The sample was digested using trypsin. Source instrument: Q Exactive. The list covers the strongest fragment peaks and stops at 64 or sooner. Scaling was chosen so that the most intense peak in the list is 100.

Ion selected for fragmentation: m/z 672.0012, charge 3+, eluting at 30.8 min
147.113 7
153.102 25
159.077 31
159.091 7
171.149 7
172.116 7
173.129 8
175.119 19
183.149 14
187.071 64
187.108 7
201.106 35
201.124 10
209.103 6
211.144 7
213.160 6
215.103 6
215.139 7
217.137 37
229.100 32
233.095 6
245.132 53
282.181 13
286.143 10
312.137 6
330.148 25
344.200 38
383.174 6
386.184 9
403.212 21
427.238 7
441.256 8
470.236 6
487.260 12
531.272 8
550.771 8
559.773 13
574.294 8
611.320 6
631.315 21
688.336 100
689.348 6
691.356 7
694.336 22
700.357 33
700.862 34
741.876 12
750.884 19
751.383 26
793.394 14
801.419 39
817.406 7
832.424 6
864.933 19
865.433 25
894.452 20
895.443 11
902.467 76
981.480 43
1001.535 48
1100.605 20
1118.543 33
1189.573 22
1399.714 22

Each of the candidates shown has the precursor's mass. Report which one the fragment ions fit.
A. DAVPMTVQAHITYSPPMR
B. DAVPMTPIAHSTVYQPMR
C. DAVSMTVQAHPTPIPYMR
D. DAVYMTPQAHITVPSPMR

Option B, DAVPMTPIAHSTVYQPMR.

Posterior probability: 99%
Interpreted peaks:
mz,ion
175.119,y1
403.212,y3
531.272,y4
694.336,y5
793.394,y6
894.452,y7
981.480,y8
1118.543,y9
559.773,y9 2+
1189.573,y10
1399.714,y12
700.357,y12 2+
750.884,y13 2+
864.933,y15 2+
187.071,b2
286.143,b3
386.184,y3-NH3
550.771,y9-H2O 2+
691.356,y12-H2O 2+
741.876,y13-H2O 2+
159.077,a2
282.181,int. PIA
312.137,int. PMT-H2O
330.148,int. PMT
611.320,int. PMTPIA
700.862,y12 2+ isotope
751.383,y13 2+ isotope
865.433,y15 2+ isotope